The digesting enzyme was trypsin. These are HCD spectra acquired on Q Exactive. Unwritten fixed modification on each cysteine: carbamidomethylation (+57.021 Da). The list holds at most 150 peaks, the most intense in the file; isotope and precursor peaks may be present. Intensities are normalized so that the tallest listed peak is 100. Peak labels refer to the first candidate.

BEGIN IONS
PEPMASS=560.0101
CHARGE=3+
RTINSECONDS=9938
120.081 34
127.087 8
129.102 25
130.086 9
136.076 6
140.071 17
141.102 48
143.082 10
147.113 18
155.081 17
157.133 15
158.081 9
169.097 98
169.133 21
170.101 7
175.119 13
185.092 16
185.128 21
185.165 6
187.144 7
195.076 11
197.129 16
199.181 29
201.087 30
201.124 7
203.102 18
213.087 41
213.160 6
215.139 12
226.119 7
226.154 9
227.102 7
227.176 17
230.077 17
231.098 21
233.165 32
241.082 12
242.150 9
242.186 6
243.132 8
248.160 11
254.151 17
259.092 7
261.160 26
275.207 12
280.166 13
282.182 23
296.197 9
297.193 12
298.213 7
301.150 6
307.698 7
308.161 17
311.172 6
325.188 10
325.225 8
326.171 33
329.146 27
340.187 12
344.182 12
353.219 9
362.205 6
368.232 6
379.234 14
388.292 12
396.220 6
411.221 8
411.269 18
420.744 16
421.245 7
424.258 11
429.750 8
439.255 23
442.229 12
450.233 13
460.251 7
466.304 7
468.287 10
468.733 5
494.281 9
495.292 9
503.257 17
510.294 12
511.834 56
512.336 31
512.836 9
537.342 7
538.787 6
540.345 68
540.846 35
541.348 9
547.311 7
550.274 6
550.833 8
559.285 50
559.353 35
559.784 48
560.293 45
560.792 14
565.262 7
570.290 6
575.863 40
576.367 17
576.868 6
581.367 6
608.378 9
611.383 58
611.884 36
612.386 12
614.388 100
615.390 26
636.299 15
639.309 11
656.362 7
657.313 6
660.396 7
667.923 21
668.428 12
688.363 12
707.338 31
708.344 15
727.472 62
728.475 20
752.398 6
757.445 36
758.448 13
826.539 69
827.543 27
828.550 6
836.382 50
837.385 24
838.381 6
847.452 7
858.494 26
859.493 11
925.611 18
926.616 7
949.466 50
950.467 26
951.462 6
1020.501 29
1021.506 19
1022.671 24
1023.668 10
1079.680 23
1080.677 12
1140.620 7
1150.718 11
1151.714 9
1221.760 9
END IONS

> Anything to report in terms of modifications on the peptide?
No, nothing to report.

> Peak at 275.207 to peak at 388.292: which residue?
With a residue mass of 113.084, leucine or isoleucine (L/I) matches the gap of 113.085.

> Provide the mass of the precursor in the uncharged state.
1677.008 Da, i.e. (m/z − 1.00728) × 3.

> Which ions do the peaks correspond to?
| m/z | ion |
|---|---|
| 147.113 | y1 |
| 275.207 | y2 |
| 388.292 | y3 |
| 614.388 | y5 |
| 307.698 | y5^2+ |
| 727.472 | y6 |
| 826.539 | y7 |
| 925.611 | y8 |
| 1022.671 | y9 |
| 511.834 | y9^2+ |
| 1079.680 | y10 |
| 540.345 | y10^2+ |
| 1150.718 | y11 |
| 575.863 | y11^2+ |
| 1221.760 | y12 |
| 611.383 | y12^2+ |
| 667.923 | y13^2+ |
| 231.098 | b2 |
| 344.182 | b3 |
| 656.362 | b7 |
| 129.102 | y1-H2O |
| 130.086 | y1-NH3 |
| 213.087 | b2-H2O |
| 326.171 | b3-H2O |
| 439.255 | b4-H2O |
| 510.294 | b5-H2O |
| 203.102 | a2 |
| 127.087 | int(GP-CO) |
| 143.082 | int(AA) |
| 155.081 | int(GP) |
| 157.133 | int(IA-CO) |
| 169.133 | int(PV-CO) |
| 185.128 | int(IA) |
| 185.165 | int(VL-CO) |
| 187.144 | int(TL-CO) |
| 197.129 | int(PV) |
| 199.181 | int(LI-CO) |
| 213.160 | int(VL) |
| 215.139 | int(TL) |
| 226.119 | int(AGP) |
| 227.102 | int(PE) |
| 227.176 | int(LI) |
| 242.186 | int(LK) |
| 243.132 | int(EL) |
| 254.151 | int(GPV) |
| 296.197 | int(PVV) |
| 298.213 | int(LIA) |
| 325.188 | int(AGPV) |
| 340.187 | int(LPE) |
| 353.219 | int(GPVV) |
| 512.336 | y9^2+ iso1 |
| 512.836 | y9^2+ iso2 |
| 540.846 | y10^2+ iso1 |
| 541.348 | y10^2+ iso2 |
| 576.367 | y11^2+ iso1 |
| 576.868 | y11^2+ iso2 |
| 611.884 | y12^2+ iso1 |
| 612.386 | y12^2+ iso2 |
| 615.390 | y5 iso1 |
| 668.428 | y13^2+ iso1 |
| 728.475 | y6 iso1 |
| 827.543 | y7 iso1 |
| 828.550 | y7 iso2 |
| 926.616 | y8 iso1 |
| 1023.668 | y9 iso1 |
| 1080.677 | y10 iso1 |
| 1151.714 | y11 iso1 |

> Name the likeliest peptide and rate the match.
ETLIAAGPVVLPELKK (confidence 99%)

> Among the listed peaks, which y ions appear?
y1, y2, y3, y5, y6, y7, y8, y9, y10, y11, y12 and y13.

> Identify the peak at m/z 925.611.
You are looking at y8 at m/z 925.611, which corresponds to the last 8 residues (VVLPELKK), charge 1+.